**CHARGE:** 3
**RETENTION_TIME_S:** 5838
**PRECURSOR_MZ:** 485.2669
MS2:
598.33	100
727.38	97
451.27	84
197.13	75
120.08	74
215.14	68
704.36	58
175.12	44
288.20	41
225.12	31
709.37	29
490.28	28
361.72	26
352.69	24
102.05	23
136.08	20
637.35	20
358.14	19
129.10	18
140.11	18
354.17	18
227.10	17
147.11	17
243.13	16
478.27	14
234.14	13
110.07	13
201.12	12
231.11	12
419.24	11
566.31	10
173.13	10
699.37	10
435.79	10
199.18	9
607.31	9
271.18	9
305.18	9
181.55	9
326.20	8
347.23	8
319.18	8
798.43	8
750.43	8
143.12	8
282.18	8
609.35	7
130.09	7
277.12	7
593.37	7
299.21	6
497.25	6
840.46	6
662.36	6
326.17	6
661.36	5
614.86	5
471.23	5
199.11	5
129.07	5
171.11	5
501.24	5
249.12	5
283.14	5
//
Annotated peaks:
* 147.11 = y1 +K
* 234.14 = y2 +S
* 347.23 = y3 +L
* 478.27 = y4 +M
* 607.31 = y5 +E
* 704.36 = y6 +P
* 352.69 = y6^2+
* 490.28 = b4
* 637.35 = b5 +F
* 319.18 = b5^2+
* 750.43 = b6 +L
* 129.10 = y1-18
* 130.09 = y1-17
* 609.35 = a5
* 358.14 = int. PEM
* 419.24 = int. PK(prop)H
* 471.23 = int. LPEM
* 566.31 = int. PK(prop)HF
* 102.05 = E immonium
* 110.07 = H immonium
* 120.08 = F immonium
Sequence: APK(prop)HFLPEMLSK [75%]
Measured neutral mass: 1452.779 Da

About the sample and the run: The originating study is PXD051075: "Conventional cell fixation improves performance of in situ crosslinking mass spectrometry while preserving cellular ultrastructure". Species in the dataset: Escherichia coli and Homo sapiens. Conditions of this sample: strain: A549; material: cells; treatment: 4% formaldehyde fixation; dose: 1 mM labeling reagent; time: 30 min labeling; medium: Ham's F-12K with 10% FBS. Digestion of the proteins employed trypsin. The instrument was Orbitrap Eclipse, and the fragmentation method was HCD.